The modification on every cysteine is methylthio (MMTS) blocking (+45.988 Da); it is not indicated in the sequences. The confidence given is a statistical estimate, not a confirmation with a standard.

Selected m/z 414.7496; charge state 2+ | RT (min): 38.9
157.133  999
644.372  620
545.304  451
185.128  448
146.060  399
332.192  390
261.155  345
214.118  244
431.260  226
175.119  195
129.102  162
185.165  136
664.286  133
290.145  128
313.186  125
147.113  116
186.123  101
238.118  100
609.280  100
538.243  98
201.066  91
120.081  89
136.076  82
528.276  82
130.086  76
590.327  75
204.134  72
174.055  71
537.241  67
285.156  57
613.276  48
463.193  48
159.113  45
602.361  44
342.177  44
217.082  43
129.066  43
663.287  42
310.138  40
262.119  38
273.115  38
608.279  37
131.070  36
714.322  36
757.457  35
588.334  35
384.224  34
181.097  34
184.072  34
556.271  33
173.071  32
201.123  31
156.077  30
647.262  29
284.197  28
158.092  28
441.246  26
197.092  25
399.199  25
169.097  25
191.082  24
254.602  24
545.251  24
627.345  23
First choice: ALVNVAGGK, 99%
Molecular formula: C36H65N11O11 | Theoretical neutral mass: 827.4865 Da | Share of listed intensity explained: 63% | Cleavages seen: 8 of 8 | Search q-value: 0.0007 | Source protein: Uncharacterized protein (AXG93_2601s1110, A0A176VV60) | Measured neutral mass: 827.485 Da | Order not fixed by the main ion series: none
Annotated peaks:
157.133  999 a2
644.372  620 y7
545.304  451 y6
185.128  448 b2
146.060  399 ?
332.192  390 y4
261.155  345 y3
214.118  244 internal-VN
431.260  226 y5
175.119  195 ?
129.102  162 y1-H2O
185.165  136 ?
664.286  133 ?
290.145  128 ?
313.186  125 internal-VNV
147.113  116 y1
186.123  101 y2-H2O
238.118  100 ?
609.280  100 ?
538.243  98 ?
201.066  91 ?
120.081  89 ?
136.076  82 ?
528.276  82 y6-NH3
130.086  76 y1-NH3
590.327  75 ?
204.134  72 y2
174.055  71 ?
537.241  67 ?
285.156  57 internal-NVA
613.276  48 ?
463.193  48 ?
159.113  45 ?
602.361  44 ?
342.177  44 internal-NVAG
217.082  43 ?
129.066  43 internal-AG
663.287  42 ?
310.138  40 ?
262.119  38 ?
273.115  38 ?
608.279  37 ?
131.070  36 ?
714.322  36 ?
757.457  35 y8
588.334  35 ?
384.224  34 internal-VNVA
181.097  34 ?
184.072  34 ?
556.271  33 ?
173.071  32 ?
201.123  31 ?
156.077  30 ?
647.262  29 ?
284.197  28 b3
158.092  28 ?
441.246  26 ?
197.092  25 ?
399.199  25 ?
169.097  25 ?
191.082  24 ?
254.602  24 ?
545.251  24 ?
627.345  23 y7-NH3

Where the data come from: This one is from Marchantia polymorpha. Proteolytic enzyme: trypsin. The mass spectrometer used was Orbitrap Exploris 480, with HCD as the fragmentation method.